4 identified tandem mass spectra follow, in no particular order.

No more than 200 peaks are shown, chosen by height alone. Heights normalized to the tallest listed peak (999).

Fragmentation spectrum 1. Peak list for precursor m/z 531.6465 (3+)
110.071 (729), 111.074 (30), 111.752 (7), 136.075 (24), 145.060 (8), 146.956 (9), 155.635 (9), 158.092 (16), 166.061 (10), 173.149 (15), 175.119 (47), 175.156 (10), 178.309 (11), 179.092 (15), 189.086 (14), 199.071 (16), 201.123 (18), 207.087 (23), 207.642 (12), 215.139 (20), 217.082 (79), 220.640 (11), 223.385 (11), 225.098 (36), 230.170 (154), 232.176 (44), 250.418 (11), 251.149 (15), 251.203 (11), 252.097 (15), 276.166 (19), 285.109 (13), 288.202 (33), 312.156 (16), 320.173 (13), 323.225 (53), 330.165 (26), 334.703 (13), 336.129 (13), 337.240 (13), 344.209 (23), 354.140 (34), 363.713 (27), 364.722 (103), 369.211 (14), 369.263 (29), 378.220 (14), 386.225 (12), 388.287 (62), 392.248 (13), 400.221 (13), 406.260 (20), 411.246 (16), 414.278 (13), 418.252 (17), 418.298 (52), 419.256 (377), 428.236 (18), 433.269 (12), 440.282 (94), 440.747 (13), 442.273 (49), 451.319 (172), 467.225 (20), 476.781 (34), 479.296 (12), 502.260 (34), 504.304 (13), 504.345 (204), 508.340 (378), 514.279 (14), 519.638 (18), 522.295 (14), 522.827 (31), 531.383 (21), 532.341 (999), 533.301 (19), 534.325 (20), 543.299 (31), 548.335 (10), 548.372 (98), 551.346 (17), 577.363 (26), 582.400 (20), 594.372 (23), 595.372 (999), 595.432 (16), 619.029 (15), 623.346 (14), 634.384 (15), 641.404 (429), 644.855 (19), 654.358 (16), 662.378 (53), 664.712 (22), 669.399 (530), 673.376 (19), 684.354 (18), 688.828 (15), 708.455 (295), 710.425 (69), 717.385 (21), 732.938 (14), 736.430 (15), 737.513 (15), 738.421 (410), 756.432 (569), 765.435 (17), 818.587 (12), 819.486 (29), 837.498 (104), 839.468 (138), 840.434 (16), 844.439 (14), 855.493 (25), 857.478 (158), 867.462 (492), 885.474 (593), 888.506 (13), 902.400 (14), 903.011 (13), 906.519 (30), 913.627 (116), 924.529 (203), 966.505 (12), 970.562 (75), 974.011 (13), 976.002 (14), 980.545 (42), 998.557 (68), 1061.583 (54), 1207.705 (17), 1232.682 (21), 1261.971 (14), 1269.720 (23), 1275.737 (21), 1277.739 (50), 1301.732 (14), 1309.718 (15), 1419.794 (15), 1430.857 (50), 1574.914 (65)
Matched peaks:
595.372,y3+
110.071,imm H
885.474,b5+
756.432,b4+
669.399,b3+
867.462,b5-H2O+
641.404,a3+
738.421,b4-H2O+
508.340,y2+
419.256,b1+
708.455,y4+
504.345,a2+
924.529,y6+
451.319,y1+
857.478,a5+
837.498,y5+
217.082,SE internal
970.562,a6+
998.557,b6+
1061.583,y7+
980.545,b6-H2O+
225.098,HS internal
354.140,HSE internal
543.299,b7++
111.074,imm H iso1
906.519,y6-H2O+
819.486,y5-H2O+
330.165,SEI internal
577.363,y3-H2O+
207.087,HS-H2O internal
467.225,LHSE internal
201.123,IS internal
199.071,SE-H2O internal
312.156,SEI-H2O internal
251.149,LH internal
189.086,SE-CO internal
522.295,y7-H2O++
336.129,HSE-H2O internal
145.060,SG internal
Shortlist:
#1 (tmtpro)-NLHSEISGK(tmtpro) (almost certain, 99%)

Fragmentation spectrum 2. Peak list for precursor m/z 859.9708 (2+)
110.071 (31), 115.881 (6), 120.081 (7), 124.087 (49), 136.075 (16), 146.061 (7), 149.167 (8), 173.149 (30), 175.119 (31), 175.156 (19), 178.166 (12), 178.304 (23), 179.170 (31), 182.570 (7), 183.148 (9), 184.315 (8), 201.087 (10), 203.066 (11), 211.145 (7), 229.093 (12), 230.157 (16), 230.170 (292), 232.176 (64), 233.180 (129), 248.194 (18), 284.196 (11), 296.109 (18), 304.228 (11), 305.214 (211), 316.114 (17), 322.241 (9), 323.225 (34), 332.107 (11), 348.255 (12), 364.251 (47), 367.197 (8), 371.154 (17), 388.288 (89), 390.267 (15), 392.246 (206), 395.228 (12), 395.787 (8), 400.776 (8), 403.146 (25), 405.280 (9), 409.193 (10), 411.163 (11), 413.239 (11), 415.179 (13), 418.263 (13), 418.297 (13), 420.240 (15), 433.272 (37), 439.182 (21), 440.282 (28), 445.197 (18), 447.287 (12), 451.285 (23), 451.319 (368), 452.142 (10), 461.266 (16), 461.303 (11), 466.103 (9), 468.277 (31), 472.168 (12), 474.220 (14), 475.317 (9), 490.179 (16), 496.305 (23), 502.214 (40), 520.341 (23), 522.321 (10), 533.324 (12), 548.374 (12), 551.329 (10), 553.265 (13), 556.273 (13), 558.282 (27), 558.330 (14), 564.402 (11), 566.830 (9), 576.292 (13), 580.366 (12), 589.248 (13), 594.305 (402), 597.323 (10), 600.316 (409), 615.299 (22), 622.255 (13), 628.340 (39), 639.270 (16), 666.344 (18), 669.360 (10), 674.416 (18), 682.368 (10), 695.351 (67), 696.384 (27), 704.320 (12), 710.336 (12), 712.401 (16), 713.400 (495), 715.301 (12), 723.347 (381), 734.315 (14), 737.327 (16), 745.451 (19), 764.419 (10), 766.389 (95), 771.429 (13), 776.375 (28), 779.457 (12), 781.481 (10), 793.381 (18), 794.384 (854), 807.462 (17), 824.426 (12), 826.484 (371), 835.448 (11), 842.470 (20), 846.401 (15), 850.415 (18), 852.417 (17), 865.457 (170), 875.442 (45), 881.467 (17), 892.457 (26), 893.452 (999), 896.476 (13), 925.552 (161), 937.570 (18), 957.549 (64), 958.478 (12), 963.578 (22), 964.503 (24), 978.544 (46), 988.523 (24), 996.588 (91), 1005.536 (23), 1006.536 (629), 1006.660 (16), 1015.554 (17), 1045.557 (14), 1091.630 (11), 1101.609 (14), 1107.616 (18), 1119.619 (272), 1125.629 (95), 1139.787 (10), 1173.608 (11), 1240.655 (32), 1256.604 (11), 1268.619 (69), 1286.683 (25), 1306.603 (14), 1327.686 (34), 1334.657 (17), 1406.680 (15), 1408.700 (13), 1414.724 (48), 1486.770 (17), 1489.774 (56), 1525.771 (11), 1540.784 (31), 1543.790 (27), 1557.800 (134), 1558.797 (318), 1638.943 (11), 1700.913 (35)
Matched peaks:
893.452,b6+
794.384,b5+
1006.536,b7+
713.400,y3+
600.316,y2+
594.305,b3+
723.347,b4+
826.484,y4+
451.319,y1+
1119.619,b8+
305.214,tag ion
392.246,b1+
865.457,a6+
925.552,y5+
766.389,a5+
1125.629,y7+
996.588,y6+
1268.619,b9+
695.351,a4+
364.251,a1+
978.544,a7+
875.442,b6-H2O+
1327.686,y9+
1240.655,y8+
776.375,b5-H2O+
403.146,SDEA internal
988.523,b7-H2O+
451.285,a2+
1107.616,y7-H2O+
316.114,DEA internal
461.266,b2-H2O+
1101.609,b8-H2O+
415.179,DEAV internal
576.292,b3-H2O+
284.196,AVI internal
332.107,SDE internal
413.239,EAVI internal
1091.630,a8+
203.066,SD internal
201.087,EA internal
Shortlist:
#1 [+304.2071]-SSDEAVILC[+45.9877]K[+304.2071] (highly likely, 90%)

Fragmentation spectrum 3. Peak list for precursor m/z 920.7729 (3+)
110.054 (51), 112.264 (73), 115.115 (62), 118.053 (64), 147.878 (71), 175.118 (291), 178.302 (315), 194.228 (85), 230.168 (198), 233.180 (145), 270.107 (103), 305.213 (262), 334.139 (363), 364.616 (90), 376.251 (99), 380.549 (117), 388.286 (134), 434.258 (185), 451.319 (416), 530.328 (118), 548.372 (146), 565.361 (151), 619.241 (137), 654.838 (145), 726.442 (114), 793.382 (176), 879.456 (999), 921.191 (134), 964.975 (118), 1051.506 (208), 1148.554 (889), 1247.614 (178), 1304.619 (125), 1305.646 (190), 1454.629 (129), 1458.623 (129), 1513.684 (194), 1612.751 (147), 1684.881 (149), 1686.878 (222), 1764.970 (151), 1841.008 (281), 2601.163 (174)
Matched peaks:
879.456,y7+
1148.554,y10+
175.118,y1+
305.213,tag ion
1051.506,y9+
1513.684,b7+
434.258,b1+
1247.614,y11+
1612.751,b8+
530.328,y4+
270.107,PGD internal
Shortlist:
#1 [+304.2071]-EC[+45.9877]K[+304.2071]EYC[+45.9877]GVPGDGYEELIR (highly likely, 90%)

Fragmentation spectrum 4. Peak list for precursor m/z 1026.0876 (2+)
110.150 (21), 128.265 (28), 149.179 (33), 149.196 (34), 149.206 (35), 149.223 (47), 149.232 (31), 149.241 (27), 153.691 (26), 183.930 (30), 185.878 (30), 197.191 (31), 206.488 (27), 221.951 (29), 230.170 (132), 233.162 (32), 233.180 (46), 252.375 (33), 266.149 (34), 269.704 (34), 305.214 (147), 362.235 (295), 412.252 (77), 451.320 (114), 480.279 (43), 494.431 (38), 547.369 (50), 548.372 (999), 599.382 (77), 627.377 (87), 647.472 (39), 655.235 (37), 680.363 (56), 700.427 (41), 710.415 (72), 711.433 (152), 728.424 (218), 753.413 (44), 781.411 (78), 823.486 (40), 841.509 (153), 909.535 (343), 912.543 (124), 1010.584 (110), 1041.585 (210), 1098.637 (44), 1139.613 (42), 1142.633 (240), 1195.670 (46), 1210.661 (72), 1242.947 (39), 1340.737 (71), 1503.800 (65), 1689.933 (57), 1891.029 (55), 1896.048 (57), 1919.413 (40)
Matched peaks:
548.372,y2+
909.535,y5+
362.235,b1+
1142.633,b9+
728.424,b5+
1041.585,b8+
841.509,b6+
711.433,y3+
305.214,tag ion
912.543,b7+
451.320,y1+
1010.584,y6+
627.377,b4+
599.382,a4+
1210.661,y8+
710.415,b5-H2O+
1340.737,b11+
1503.800,b12+
1689.933,y13+
480.279,PPATL internal
700.427,a5+
266.149,PPA internal
Shortlist:
#1 (tmtpro)-GPPATLAETPTYPK(tmtpro) (almost certain, 99%)

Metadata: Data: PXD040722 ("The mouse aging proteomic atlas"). Sample organism: Mus musculus. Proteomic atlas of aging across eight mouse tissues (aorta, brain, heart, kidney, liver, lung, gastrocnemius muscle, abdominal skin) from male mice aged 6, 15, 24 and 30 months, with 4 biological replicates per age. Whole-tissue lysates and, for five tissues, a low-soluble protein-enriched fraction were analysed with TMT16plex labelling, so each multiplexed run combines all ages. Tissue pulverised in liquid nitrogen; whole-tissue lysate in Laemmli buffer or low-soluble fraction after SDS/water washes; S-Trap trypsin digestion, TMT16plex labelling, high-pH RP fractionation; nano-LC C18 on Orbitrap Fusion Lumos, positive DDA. Protease for the digest: trypsin. MS used: Orbitrap Fusion Lumos.